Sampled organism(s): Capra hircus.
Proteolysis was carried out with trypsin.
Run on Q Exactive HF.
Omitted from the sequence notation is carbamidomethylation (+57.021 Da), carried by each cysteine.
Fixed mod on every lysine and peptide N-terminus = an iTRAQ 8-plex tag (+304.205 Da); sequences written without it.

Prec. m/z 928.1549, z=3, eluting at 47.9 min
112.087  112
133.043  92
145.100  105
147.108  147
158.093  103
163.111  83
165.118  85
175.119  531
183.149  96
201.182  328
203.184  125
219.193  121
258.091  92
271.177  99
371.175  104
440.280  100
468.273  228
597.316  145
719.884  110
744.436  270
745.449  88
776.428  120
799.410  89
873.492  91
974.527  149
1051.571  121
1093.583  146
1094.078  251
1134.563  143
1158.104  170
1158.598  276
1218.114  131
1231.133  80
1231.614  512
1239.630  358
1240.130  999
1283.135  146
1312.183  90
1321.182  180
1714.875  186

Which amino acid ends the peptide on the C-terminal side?
Residue: arginine (R).

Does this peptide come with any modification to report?
None.

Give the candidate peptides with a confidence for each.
{"YETTIRPICLPCTEGSIQALR": "99%"}

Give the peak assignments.
175.119: y1, 744.436: y7, 873.492: y8, 974.527: y9, 1134.563: y10, 1231.614: y11, 1714.875: y15, 1093.583: y19(2+), 1158.104: y20(2+), 468.273: b1, 597.316: b2, 799.410: b4, 719.884: b9(2+), 776.428: b10(2+), 158.093: y1-NH3, 271.177: y2-NH3, 1051.571: b6-NH3, 1239.630: b19-NH3(2+), 440.280: a1, 258.091: int PC, 371.175: int PIC, 112.087: immonium R-NH3, 133.043: immonium C(cam), 1094.078: y19(2+) isotope, 1158.598: y20(2+) isotope, 1240.130: b19-NH3(2+) isotope

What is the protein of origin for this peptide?
Complement factor B (A0A8C2S4V6), residues 616 to 636; it is shared, with other genes numbering 2.

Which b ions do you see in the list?
b1, b2, b4, b9 and b10.

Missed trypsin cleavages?
No.

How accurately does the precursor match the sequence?
The calculated value is m/z 928.1560, and the resulting error is -1.1 ppm.